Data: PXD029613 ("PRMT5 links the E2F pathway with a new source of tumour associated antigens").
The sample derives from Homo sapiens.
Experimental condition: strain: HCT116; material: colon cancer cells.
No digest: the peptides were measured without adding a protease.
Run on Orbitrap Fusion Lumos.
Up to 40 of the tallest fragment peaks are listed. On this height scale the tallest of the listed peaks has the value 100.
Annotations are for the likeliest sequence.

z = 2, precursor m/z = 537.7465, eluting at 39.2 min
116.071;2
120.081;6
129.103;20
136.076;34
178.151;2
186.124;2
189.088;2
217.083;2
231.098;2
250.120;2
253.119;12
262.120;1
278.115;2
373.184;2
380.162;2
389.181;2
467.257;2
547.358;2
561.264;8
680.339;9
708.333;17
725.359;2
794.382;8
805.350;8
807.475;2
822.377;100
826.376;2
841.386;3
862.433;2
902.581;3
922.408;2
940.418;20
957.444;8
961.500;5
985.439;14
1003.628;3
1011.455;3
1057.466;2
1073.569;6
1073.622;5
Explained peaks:
* 253.119 = y2
* 217.083 = b2
* 373.184 = b3
* 561.264 = b5
* 708.333 = b6
* 822.377 = b7
* 985.439 = b8
* 841.386 = y7-NH3
* 805.350 = b7-NH3
* 189.088 = a2
* 680.339 = a6
* 794.382 = a7
* 957.444 = a8
* 250.120 = NY-CO internal
* 262.120 = FN internal
* 278.115 = NY internal
* 120.081 = imm(F)
* 136.076 = imm(Y)
Peptide: SERTSFNYA
Est. probability: 99%
Elemental formula: C46H67N13O17; Monoisotopic mass: 1073.4778 Da; Intensity explained: 72%; Organism: Homo sapiens